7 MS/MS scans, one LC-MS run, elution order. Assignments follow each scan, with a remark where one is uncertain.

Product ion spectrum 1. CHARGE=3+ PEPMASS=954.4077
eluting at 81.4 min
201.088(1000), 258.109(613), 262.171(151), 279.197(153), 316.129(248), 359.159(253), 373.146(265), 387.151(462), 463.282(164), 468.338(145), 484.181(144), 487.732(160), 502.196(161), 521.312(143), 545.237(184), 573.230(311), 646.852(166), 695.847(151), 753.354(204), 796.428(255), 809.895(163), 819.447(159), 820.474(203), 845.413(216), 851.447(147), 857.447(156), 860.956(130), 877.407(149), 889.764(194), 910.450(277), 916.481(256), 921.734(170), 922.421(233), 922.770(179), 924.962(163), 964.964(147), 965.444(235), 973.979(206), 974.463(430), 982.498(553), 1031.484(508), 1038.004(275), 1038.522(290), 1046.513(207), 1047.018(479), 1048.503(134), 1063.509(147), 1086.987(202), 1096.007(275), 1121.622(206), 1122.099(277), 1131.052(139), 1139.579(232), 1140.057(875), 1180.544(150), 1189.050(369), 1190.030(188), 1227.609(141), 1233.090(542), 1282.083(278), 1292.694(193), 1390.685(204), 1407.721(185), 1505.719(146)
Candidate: AEGEWEDQEALDYFS(+79.97)DK(+4.03)ES(+79.97)GK(+4.03)QK(+4.03) (0.90); or AEGEWEDQEALDY(+79.97)FSDK(+4.03)ES(+79.97)GK(+4.03)QK(+4.03) (0.05)
The doubt is over which residue is modified.
Mods: phosphorylation on S15, a SILAC label on K17, phosphorylation on S19, a SILAC label on K21 and a SILAC label on K23
Calculated mass: 2860.1907 Da
Residues the ladder does not order: A1-E2, E6-S19, G20-K21, Q22-K23
Ions assigned, taking the likeliest candidate:
201.088(1000) <b_2+>, 258.109(613) <b_3+>, 262.171(151) <y_2-NH3+>, 279.197(153) <y_2+>, 316.129(248) <?>, 359.159(253) <a_4+>, 373.146(265) <?>, 387.151(462) <b_4+>, 463.282(164) <?>, 468.338(145) <y_4+>, 484.181(144) <?>, 487.732(160) <?>, 502.196(161) <int. EGEW>, 521.312(143) <?>, 545.237(184) <a_5+>, 573.230(311) <b_5+>, 646.852(166) <?>, 695.847(151) <y_11-H3PO4++>, 753.354(204) <y_12-H3PO4++>, 796.428(255) <?>, 809.895(163) <y_13-H3PO4++>, 819.447(159) <?>, 820.474(203) <?>, 845.413(216) <y_14-H3PO4++>, 851.447(147) <?>, 857.447(156) <?>, 860.956(130) <?>, 877.407(149) <?>, 889.764(194) <?>, 910.450(277) <?>, 916.481(256) <?>, 921.734(170) <?>, 922.421(233) <?>, 922.770(179) <?>, 924.962(163) <?>, 964.964(147) <?>, 965.444(235) <?>, 973.979(206) <?>, 974.463(430) <?>, 982.498(553) <?>, 1031.484(508) <y_17-H3PO4++>, 1038.004(275) <?>, 1038.522(290) <?>, 1046.513(207) <?>, 1047.018(479) <?>, 1048.503(134) <?>, 1063.509(147) <?>, 1086.987(202) <?>, 1096.007(275) <y_18-H3PO4++>, 1121.622(206) <?>, 1122.099(277) <?>, 1131.052(139) <?>, 1139.579(232) <?>, 1140.057(875) <?>, 1180.544(150) <?>, 1189.050(369) <y_19-H3PO4++>, 1190.030(188) <?>, 1227.609(141) <y_10-H3PO4+>, 1233.090(542) <?>, 1282.083(278) <y_21-H3PO4++>, 1292.694(193) <?>, 1390.685(204) <y_11-H3PO4+>, 1407.721(185) <?>, 1505.719(146) <y_12-H3PO4+>

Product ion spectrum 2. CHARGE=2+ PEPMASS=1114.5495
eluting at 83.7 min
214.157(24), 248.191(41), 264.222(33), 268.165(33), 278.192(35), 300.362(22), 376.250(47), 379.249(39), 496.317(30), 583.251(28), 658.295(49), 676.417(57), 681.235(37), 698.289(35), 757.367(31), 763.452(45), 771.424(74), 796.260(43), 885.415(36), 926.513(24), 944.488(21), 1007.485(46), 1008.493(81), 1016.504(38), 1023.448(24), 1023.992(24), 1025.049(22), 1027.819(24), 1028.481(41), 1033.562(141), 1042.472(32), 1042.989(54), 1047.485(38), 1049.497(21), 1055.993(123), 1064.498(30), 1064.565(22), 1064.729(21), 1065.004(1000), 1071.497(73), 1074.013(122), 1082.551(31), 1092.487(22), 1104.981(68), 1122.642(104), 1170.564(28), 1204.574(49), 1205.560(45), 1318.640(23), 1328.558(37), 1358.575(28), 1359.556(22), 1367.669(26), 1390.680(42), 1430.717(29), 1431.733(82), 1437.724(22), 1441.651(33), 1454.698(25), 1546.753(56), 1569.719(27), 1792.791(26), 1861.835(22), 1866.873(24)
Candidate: R(+6.02)SLSM(+15.99)DS(+79.97)QVPVYSPSIDLK(+4.03) (0.50); or R(+6.02)SLS(+79.97)M(+15.99)DSQVPVYSPSIDLK(+4.03) (0.25); or R(+6.02)S(+79.97)LSM(+15.99)DSQVPVYSPSIDLK(+4.03) (0.15); or none of these (0.10)
The doubt is over which residue is modified.
Ions assigned, taking the likeliest candidate:
214.157(24) <?>, 248.191(41) <?>, 264.222(33) <y_2+>, 268.165(33) <?>, 278.192(35) <?>, 300.362(22) <?>, 376.250(47) <?>, 379.249(39) <y_3+>, 496.317(30) <?>, 583.251(28) <?>, 658.295(49) <?>, 676.417(57) <y_6+>, 681.235(37) <?>, 698.289(35) <?>, 757.367(31) <?>, 763.452(45) <y_7+>, 771.424(74) <?>, 796.260(43) <?>, 885.415(36) <?>, 926.513(24) <y_8+>, 944.488(21) <?>, 1007.485(46) <?>, 1008.493(81) <b_9-H3PO4+>, 1016.504(38) <?>, 1023.448(24) <?>, 1023.992(24) <?>, 1025.049(22) <?>, 1027.819(24) <?>, 1028.481(41) <?>, 1033.562(141) <?>, 1042.472(32) <b_9-CH4SO+>, 1042.989(54) <?>, 1047.485(38) <?>, 1049.497(21) <?>, 1055.993(123) <?>, 1064.498(30) <?>, 1064.565(22) <?>, 1064.729(21) <?>, 1065.004(1000) <?>, 1071.497(73) <?>, 1074.013(122) <?>, 1082.551(31) <parent-CH4SO++>, 1092.487(22) <?>, 1104.981(68) <?>, 1122.642(104) <y_10+>, 1170.564(28) <?>, 1204.574(49) <?>, 1205.560(45) <?>, 1318.640(23) <?>, 1328.558(37) <?>, 1358.575(28) <?>, 1359.556(22) <?>, 1367.669(26) <b_12-H3PO4+>, 1390.680(42) <?>, 1430.717(29) <?>, 1431.733(82) <?>, 1437.724(22) <?>, 1441.651(33) <?>, 1454.698(25) <b_13-H3PO4+>, 1546.753(56) <?>, 1569.719(27) <?>, 1792.791(26) <?>, 1861.835(22) <?>, 1866.873(24) <?>

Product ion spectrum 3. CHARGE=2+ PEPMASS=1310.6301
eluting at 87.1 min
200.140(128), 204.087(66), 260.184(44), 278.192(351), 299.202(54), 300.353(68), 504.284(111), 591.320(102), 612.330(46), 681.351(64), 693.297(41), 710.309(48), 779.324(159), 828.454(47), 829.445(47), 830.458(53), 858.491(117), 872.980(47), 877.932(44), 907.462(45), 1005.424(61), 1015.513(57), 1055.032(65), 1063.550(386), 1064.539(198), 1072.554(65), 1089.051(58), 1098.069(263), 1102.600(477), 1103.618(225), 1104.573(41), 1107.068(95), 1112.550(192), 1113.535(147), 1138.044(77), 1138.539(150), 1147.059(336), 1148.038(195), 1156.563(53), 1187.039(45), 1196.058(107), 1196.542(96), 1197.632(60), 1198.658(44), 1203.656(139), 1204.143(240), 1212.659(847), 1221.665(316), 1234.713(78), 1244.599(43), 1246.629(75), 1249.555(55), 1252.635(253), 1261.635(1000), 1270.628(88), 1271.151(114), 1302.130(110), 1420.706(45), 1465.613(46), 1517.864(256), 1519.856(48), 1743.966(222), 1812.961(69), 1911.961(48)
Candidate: K(+4.03)PS(+79.97)PSES(+79.97)PEPWK(+4.03)PFPAVSPEPR(+6.02) (0.98)
Mods: a SILAC label on K1, phosphorylation on S3, phosphorylation on S7, a SILAC label on K12 and a heavy SILAC label on R22
Calculated mass: 2619.2359 Da
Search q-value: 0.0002
Residues the ladder does not order: K1-P2, P4-E6, P8-E9, P10-W11, P13-F14, P15-V17, P19-E20, P21-R22
Ions assigned:
200.140(128) <?>, 204.087(66) <?>, 260.184(44) <y_2-H2O+>, 278.192(351) <y_2+>, 299.202(54) <b_3-H3PO4+>, 300.353(68) <?>, 504.284(111) <y_4+>, 591.320(102) <y_5+>, 612.330(46) <b_6-H3PO4+>, 681.351(64) <?>, 693.297(41) <?>, 710.309(48) <b_6+>, 779.324(159) <b_7-H3PO4+>, 828.454(47) <?>, 829.445(47) <?>, 830.458(53) <?>, 858.491(117) <y_8+>, 872.980(47) <?>, 877.932(44) <?>, 907.462(45) <?>, 1005.424(61) <b_9-H3PO4+>, 1015.513(57) <?>, 1055.032(65) <?>, 1063.550(386) <y_19-H3PO4++>, 1064.539(198) <?>, 1072.554(65) <?>, 1089.051(58) <?>, 1098.069(263) <?>, 1102.600(477) <y_10+>, 1103.618(225) <?>, 1104.573(41) <?>, 1107.068(95) <?>, 1112.550(192) <y_19++>, 1113.535(147) <?>, 1138.044(77) <?>, 1138.539(150) <?>, 1147.059(336) <y_20-H3PO4++>, 1148.038(195) <?>, 1156.563(53) <?>, 1187.039(45) <y_20-H2O++>, 1196.058(107) <y_20++>, 1196.542(96) <?>, 1197.632(60) <?>, 1198.658(44) <?>, 1203.656(139) <?>, 1204.143(240) <?>, 1212.659(847) <?>, 1221.665(316) <?>, 1234.713(78) <y_11+>, 1244.599(43) <?>, 1246.629(75) <?>, 1249.555(55) <?>, 1252.635(253) <?>, 1261.635(1000) <parent-H3PO4++>, 1270.628(88) <?>, 1271.151(114) <?>, 1302.130(110) <parent-NH3++>, 1420.706(45) <?>, 1465.613(46) <?>, 1517.864(256) <y_13+>, 1519.856(48) <?>, 1743.966(222) <y_15+>, 1812.961(69) <y_16-H3PO4+>, 1911.961(48) <?>

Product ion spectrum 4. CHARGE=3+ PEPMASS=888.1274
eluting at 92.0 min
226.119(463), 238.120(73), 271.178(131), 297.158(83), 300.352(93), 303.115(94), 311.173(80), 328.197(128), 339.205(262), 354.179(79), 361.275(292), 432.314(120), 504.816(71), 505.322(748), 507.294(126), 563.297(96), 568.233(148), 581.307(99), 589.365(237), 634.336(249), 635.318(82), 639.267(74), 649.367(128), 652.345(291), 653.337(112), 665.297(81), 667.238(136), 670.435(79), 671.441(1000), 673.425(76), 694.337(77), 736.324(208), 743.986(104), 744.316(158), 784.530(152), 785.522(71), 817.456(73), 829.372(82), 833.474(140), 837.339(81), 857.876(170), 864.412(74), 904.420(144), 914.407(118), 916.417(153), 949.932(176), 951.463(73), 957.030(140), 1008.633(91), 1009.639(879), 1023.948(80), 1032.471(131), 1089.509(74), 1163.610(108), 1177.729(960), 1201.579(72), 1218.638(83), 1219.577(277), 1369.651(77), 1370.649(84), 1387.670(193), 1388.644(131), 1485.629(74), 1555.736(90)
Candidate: GAGLGPQAPDSQAS(+79.97)PAPAPQIPAAAPLK(+4.03) (0.85); or none of these (0.15)
Mods: phosphorylation on S14 and a SILAC label on K28
Calculated mass: 2661.3465 Da
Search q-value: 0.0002
Residues the ladder does not order: G1-Q7, P9-S11, Q12-A16, P17-A18, P19-Q20, P22-A24, P26-K28
Ions assigned:
226.119(463) <int. PQ>, 238.120(73) <?>, 271.178(131) <?>, 297.158(83) <int. PQA>, 300.352(93) <?>, 303.115(94) <?>, 311.173(80) <int. PAAA>, 328.197(128) <?>, 339.205(262) <int. PQI>, 354.179(79) <int. GPQA>, 361.275(292) <y_3+>, 432.314(120) <y_4+>, 504.816(71) <?>, 505.322(748) <y_10++>, 507.294(126) <int. PAPQI>, 563.297(96) <b_7-H2O+>, 568.233(148) <?>, 581.307(99) <b_7+>, 589.365(237) <y_12++>, 634.336(249) <b_8-H2O+>, 635.318(82) <b_8-NH3+>, 639.267(74) <?>, 649.367(128) <?>, 652.345(291) <b_8+>, 653.337(112) <?>, 665.297(81) <?>, 667.238(136) <?>, 670.435(79) <?>, 671.441(1000) <y_7+>, 673.425(76) <?>, 694.337(77) <?>, 736.324(208) <?>, 743.986(104) <?>, 744.316(158) <?>, 784.530(152) <y_8+>, 785.522(71) <?>, 817.456(73) <?>, 829.372(82) <?>, 833.474(140) <?>, 837.339(81) <?>, 857.876(170) <?>, 864.412(74) <?>, 904.420(144) <?>, 914.407(118) <?>, 916.417(153) <?>, 949.932(176) <?>, 951.463(73) <b_11+>, 957.030(140) <y_20-H3PO4++>, 1008.633(91) <?>, 1009.639(879) <y_10+>, 1023.948(80) <?>, 1032.471(131) <?>, 1089.509(74) <?>, 1163.610(108) <?>, 1177.729(960) <y_12+>, 1201.579(72) <?>, 1218.638(83) <?>, 1219.577(277) <b_14-H3PO4+>, 1369.651(77) <?>, 1370.649(84) <?>, 1387.670(193) <b_16-H3PO4+>, 1388.644(131) <?>, 1485.629(74) <b_16+>, 1555.736(90) <?>

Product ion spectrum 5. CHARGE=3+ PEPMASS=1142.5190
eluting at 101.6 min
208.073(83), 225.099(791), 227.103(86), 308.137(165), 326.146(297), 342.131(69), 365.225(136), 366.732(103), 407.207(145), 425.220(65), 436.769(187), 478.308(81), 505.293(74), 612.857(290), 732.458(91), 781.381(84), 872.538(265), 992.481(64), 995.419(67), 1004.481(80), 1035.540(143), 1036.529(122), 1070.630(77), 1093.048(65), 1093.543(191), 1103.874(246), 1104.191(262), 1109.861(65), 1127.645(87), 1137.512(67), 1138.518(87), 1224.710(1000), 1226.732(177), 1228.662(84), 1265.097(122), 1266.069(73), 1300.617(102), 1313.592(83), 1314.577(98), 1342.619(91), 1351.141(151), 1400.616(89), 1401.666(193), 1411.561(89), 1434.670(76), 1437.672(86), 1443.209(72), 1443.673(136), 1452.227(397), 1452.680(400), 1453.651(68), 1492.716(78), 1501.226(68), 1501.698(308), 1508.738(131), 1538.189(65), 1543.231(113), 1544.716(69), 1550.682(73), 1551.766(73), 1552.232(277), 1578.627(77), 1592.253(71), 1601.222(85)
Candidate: SHTVTTTASSFAENFSTSSSS(+79.97)FAYDR(+6.02)EFLR(+6.02) (0.20); or SHTVTTTASSFAENFSTSS(+79.97)SSFAYDR(+6.02)EFLR(+6.02) (0.15); or SHTVTTTASSFAENFSTS(+79.97)SSSFAYDR(+6.02)EFLR(+6.02) (0.15); or SHTVTTTASSFAENFS(+79.97)TSSSSFAYDR(+6.02)EFLR(+6.02) (0.15); or none of these (0.35)
The doubt is over which residue is modified.
Ions assigned, taking the likeliest candidate:
208.073(83) <?>, 225.099(791) <b_2+>, 227.103(86) <?>, 308.137(165) <b_3-H2O+>, 326.146(297) <b_3+>, 342.131(69) <?>, 365.225(136) <?>, 366.732(103) <y_5++>, 407.207(145) <b_4-H2O+>, 425.220(65) <b_4+>, 436.769(187) <?>, 478.308(81) <?>, 505.293(74) <?>, 612.857(290) <?>, 732.458(91) <y_5+>, 781.381(84) <b_8-H2O+>, 872.538(265) <?>, 992.481(64) <?>, 995.419(67) <?>, 1004.481(80) <y_17-H3PO4++>, 1035.540(143) <?>, 1036.529(122) <?>, 1070.630(77) <?>, 1093.048(65) <?>, 1093.543(191) <?>, 1103.874(246) <?>, 1104.191(262) <?>, 1109.861(65) <parent-H3PO4+++>, 1127.645(87) <?>, 1137.512(67) <?>, 1138.518(87) <?>, 1224.710(1000) <?>, 1226.732(177) <?>, 1228.662(84) <y_9+>, 1265.097(122) <y_22-H3PO4++>, 1266.069(73) <?>, 1300.617(102) <y_23-H3PO4++>, 1313.592(83) <?>, 1314.577(98) <?>, 1342.619(91) <?>, 1351.141(151) <y_24-H3PO4++>, 1400.616(89) <?>, 1401.666(193) <y_25-H3PO4++>, 1411.561(89) <?>, 1434.670(76) <b_14+>, 1437.672(86) <?>, 1443.209(72) <?>, 1443.673(136) <?>, 1452.227(397) <?>, 1452.680(400) <?>, 1453.651(68) <?>, 1492.716(78) <?>, 1501.226(68) <?>, 1501.698(308) <y_27-H3PO4++>, 1508.738(131) <?>, 1538.189(65) <?>, 1543.231(113) <?>, 1544.716(69) <?>, 1550.682(73) <y_27++>, 1551.766(73) <?>, 1552.232(277) <y_28-H3PO4++>, 1578.627(77) <?>, 1592.253(71) <?>, 1601.222(85) <y_28++>

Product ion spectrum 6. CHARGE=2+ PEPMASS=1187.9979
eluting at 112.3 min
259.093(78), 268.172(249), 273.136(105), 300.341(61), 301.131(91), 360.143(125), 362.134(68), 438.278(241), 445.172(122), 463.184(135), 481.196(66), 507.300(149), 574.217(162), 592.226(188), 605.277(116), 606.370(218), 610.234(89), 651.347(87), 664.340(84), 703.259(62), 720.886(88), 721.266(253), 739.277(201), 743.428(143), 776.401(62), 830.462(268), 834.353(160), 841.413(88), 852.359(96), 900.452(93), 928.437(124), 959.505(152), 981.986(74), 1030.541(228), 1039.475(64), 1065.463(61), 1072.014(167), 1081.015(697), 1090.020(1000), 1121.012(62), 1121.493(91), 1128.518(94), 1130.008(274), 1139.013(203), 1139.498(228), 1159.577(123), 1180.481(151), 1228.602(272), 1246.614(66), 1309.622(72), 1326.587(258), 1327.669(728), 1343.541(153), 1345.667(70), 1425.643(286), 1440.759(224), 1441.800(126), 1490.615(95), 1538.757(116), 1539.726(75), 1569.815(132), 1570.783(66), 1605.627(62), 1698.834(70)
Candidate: ESYTEEIVS(+79.97)EAESHVS(+79.97)GISR(+6.02) (0.99)
Mods: phosphorylation on S9, phosphorylation on S16 and a heavy SILAC label on R20
Calculated mass: 2373.9710 Da
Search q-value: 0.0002
Residues the ladder does not order: E1-T4, V8-E10, A11-E12, H14-V15, G17-I18, S19-R20
Ions assigned:
259.093(78) <int. EE>, 268.172(249) <y_2+>, 273.136(105) <?>, 300.341(61) <?>, 301.131(91) <?>, 360.143(125) <int. TEE>, 362.134(68) <b_3-H2O+>, 438.278(241) <y_4+>, 445.172(122) <?>, 463.184(135) <b_4-H2O+>, 481.196(66) <b_4+>, 507.300(149) <y_5-H3PO4+>, 574.217(162) <?>, 592.226(188) <b_5-H2O+>, 605.277(116) <y_5+>, 606.370(218) <y_6-H3PO4+>, 610.234(89) <b_5+>, 651.347(87) <?>, 664.340(84) <?>, 703.259(62) <?>, 720.886(88) <?>, 721.266(253) <b_6-H2O+>, 739.277(201) <b_6+>, 743.428(143) <y_7-H3PO4+>, 776.401(62) <?>, 830.462(268) <y_8-H3PO4+>, 834.353(160) <b_7-H2O+>, 841.413(88) <y_7+>, 852.359(96) <b_7+>, 900.452(93) <?>, 928.437(124) <y_8+>, 959.505(152) <y_9-H3PO4+>, 981.986(74) <?>, 1030.541(228) <y_10-H3PO4+>, 1039.475(64) <y_9-H2O+>, 1065.463(61) <?>, 1072.014(167) <?>, 1081.015(697) <?>, 1090.020(1000) <?>, 1121.012(62) <?>, 1121.493(91) <?>, 1128.518(94) <y_10+>, 1130.008(274) <?>, 1139.013(203) <parent-H3PO4++>, 1139.498(228) <?>, 1159.577(123) <y_11-H3PO4+>, 1180.481(151) <?>, 1228.602(272) <?>, 1246.614(66) <?>, 1309.622(72) <?>, 1326.587(258) <y_12-H3PO4+>, 1327.669(728) <?>, 1343.541(153) <?>, 1345.667(70) <?>, 1425.643(286) <y_13-H3PO4+>, 1440.759(224) <?>, 1441.800(126) <?>, 1490.615(95) <?>, 1538.757(116) <?>, 1539.726(75) <?>, 1569.815(132) <?>, 1570.783(66) <?>, 1605.627(62) <?>, 1698.834(70) <?>

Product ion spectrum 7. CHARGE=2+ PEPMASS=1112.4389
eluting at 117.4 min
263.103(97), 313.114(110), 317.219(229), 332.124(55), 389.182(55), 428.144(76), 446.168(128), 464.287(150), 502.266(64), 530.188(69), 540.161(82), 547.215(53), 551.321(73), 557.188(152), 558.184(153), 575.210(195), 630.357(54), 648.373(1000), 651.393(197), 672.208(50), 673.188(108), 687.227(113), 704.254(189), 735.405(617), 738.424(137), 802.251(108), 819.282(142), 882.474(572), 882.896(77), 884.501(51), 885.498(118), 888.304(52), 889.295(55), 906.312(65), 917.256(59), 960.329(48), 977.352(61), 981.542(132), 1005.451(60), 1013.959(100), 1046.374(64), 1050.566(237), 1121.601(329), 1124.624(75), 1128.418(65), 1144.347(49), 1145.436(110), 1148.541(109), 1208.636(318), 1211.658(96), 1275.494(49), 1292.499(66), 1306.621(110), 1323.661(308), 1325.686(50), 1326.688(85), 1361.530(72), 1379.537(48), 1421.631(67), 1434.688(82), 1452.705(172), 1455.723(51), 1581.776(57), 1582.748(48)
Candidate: FDS(+79.97)NEEDSAS(+79.97)VFSPSFGLK selected as M+1 (0.99)
Mods: phosphorylation on S3 and phosphorylation on S10
Calculated mass: 2221.8494 Da
Residues the ladder does not order: F1-D2, S3-E5, S8-A9, G17-K19
Ions assigned:
263.103(97) <b_2+>, 313.114(110) <?>, 317.219(229) <y_3+>, 332.124(55) <b_3-H3PO4+>, 389.182(55) <int. PSFG>, 428.144(76) <?>, 446.168(128) <b_4-H3PO4+>, 464.287(150) <y_4+>, 502.266(64) <int. PSFGL>, 530.188(69) <?>, 540.161(82) <?>, 547.215(53) <?>, 551.321(73) <y_5+>, 557.188(152) <?>, 558.184(153) <?>, 575.210(195) <b_5-H3PO4+>, 630.357(54) <y_6-H2O+>, 648.373(1000) <y_6+>, 651.393(197) <?>, 672.208(50) <?>, 673.188(108) <b_5+>, 687.227(113) <?>, 704.254(189) <b_6-H3PO4+>, 735.405(617) <y_7+>, 738.424(137) <?>, 802.251(108) <?>, 819.282(142) <b_7-H3PO4+>, 882.474(572) <y_8+>, 882.896(77) <?>, 884.501(51) <?>, 885.498(118) <?>, 888.304(52) <?>, 889.295(55) <?>, 906.312(65) <b_8-H3PO4+>, 917.256(59) <b_7+>, 960.329(48) <?>, 977.352(61) <b_9-H3PO4+>, 981.542(132) <y_9+>, 1005.451(60) <?>, 1013.959(100) <?>, 1046.374(64) <?>, 1050.566(237) <y_10-H3PO4+>, 1121.601(329) <y_11-H3PO4+>, 1124.624(75) <?>, 1128.418(65) <?>, 1144.347(49) <b_10-H3PO4+>, 1145.436(110) <?>, 1148.541(109) <y_10+>, 1208.636(318) <y_12-H3PO4+>, 1211.658(96) <?>, 1275.494(49) <?>, 1292.499(66) <?>, 1306.621(110) <y_12+>, 1323.661(308) <y_13-H3PO4+>, 1325.686(50) <?>, 1326.688(85) <?>, 1361.530(72) <?>, 1379.537(48) <?>, 1421.631(67) <y_13+>, 1434.688(82) <?>, 1452.705(172) <y_14-H3PO4+>, 1455.723(51) <?>, 1581.776(57) <?>, 1582.748(48) <?>

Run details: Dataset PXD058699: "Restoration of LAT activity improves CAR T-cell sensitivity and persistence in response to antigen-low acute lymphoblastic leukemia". The sample derives from Homo sapiens. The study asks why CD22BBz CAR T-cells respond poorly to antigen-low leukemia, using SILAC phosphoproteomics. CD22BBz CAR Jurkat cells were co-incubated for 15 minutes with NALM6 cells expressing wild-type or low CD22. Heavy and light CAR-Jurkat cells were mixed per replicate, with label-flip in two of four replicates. The sample: strain: Jurkat (CD22BBz CAR clone) co-incubated with NALM6; material: cells; time: 15 min co-incubation; extract: phosphopeptides (TiO2 and Fe-NTA enrichment); fraction: high pH fraction 11. Protease: trypsin. The mass spectrometer used was Q Exactive HF-X, with HCD as the fragmentation method.